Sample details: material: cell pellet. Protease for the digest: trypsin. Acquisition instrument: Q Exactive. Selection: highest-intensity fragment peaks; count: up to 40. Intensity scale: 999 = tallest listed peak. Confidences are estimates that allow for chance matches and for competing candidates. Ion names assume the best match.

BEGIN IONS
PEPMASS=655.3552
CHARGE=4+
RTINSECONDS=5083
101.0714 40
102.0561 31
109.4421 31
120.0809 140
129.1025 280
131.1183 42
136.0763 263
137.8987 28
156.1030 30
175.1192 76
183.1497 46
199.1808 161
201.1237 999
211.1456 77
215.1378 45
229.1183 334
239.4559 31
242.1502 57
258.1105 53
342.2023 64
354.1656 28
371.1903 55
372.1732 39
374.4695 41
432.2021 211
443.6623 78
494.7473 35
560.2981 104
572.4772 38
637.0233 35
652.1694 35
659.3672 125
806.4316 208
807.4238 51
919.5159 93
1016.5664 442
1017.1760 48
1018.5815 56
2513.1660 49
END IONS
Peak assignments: imm Q (101.0714), imm E (102.0561), imm F (120.0809), imm Y (136.0763), y1 (175.1192), internal-PL-CO (183.1497), a2 (201.1237), internal-PL (211.1456), b2 (229.1183), internal-IQ (242.1502), internal-QE (258.1105), b3 (342.2023), internal-IQE (371.1903), y3 (432.2021), y4 (560.2981), y5 (659.3672), y6 (806.4316), y7 (919.5159), y8 (1016.5664)
Peptide matches:
* DLLIQEIEKELDYPLFVKPC[+57.0215]R [fairly high]
PTMs: carbamidomethylation on C20
Elemental formula: C120H192N28O35S
Calculated mass: 2617.3826 Da
Precursor mass error: +3.5 ppm
Intensity explained: 74%
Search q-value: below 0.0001
Protein: D-alanine--D-alanine ligase (ddl, A0A0B7GXS3)
Residues: 169-189
Stretches of unproven order: D1-L2, I4-Y13, P19-C20